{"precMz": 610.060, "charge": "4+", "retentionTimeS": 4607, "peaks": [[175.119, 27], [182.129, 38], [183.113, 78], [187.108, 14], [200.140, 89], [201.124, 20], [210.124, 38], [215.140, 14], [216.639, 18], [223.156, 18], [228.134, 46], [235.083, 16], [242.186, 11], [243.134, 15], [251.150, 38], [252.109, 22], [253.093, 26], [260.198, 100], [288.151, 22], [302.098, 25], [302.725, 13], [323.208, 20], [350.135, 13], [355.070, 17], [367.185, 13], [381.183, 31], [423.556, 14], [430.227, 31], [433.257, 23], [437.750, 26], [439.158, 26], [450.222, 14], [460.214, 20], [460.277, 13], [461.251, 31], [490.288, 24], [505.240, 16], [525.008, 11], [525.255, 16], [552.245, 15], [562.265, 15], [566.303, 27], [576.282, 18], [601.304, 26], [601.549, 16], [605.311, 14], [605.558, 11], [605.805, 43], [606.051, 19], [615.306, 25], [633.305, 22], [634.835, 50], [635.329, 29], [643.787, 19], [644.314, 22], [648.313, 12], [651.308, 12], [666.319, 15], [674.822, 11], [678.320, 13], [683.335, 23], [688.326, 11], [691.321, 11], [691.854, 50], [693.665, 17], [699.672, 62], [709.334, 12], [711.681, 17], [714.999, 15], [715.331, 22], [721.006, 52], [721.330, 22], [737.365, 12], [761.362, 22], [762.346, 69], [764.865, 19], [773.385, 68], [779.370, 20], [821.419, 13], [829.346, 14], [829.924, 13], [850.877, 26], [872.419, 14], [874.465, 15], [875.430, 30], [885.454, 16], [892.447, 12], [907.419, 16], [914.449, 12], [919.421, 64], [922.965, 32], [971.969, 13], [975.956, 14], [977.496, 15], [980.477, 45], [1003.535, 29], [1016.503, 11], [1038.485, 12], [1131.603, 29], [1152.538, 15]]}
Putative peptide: QVIHN(+0.98)GEIYNHQELRDTELK
Confidence in the match: high
Competing matches: n/a
Modified residues: deamidation on N5
Formula: C105H165N31O36
Theoretical neutral mass: 2436.2034 Da
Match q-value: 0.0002
Source protein: Asparagine synthetase [glutamine-hydrolyzing] (asns-2, Q21463)
Location: 74-93
Organism: Caenorhabditis elegans
Order taken from the database: Q1-V2, G6-E7, L14-R15, T17-E18, L19-K20
Peaks accounted for: y2 260.198, y4 490.288, y5 605.311, y7²⁺ 437.750, y8 1003.535, y9 1131.603, y9²⁺ 566.303, y10²⁺ 634.835, y10³⁺ 423.556, y11²⁺ 691.854, y12²⁺ 773.385, y13²⁺ 829.924, y15²⁺ 922.965, y16²⁺ 980.477, y17³⁺ 699.672, y17⁴⁺ 525.008, y18³⁺ 737.365, b2 228.134, b7 779.370, b8 892.447, y2-H2O 242.186, y11-NH3²⁺ 683.335, y12-NH3²⁺ 764.865, y13-NH3²⁺ 821.419, y14-H2O²⁺ 885.454, y15-NH3²⁺ 914.449, y16-NH3²⁺ 971.969, b2-H2O 210.124, b3-H2O 323.208, b4-NH3 461.251, b5-NH3 576.282, b5-H2O²⁺ 288.151, b6-NH3 633.305, b7-H2O 761.362, b7-NH3 762.346, b7-H2O²⁺ 381.183, b8-NH3 875.430, b9-NH3 1038.485, b10-NH3 1152.538, b12-NH3²⁺ 709.334, a2 200.140, precursor-H2O⁴⁺ 605.558, precursor-NH3⁴⁺ 605.805, int EI-CO 215.140, int IH-CO 223.156, int EI 243.134, int IH 251.150, int NH 252.109, int HN(+0.98) 253.093, int N(+0.98)GE 302.098, int HN(+0.98)GE 439.158, y17⁴⁺ iso1 525.255, precursor-NH3⁴⁺ iso1 606.051

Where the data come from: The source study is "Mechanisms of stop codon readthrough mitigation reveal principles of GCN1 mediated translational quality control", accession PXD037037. Species in the dataset: Caenorhabditis elegans and Homo sapiens. The protein sample was treated with trypsin for digestion. Recorded with HCD fragmentation (instrument: Q Exactive HF).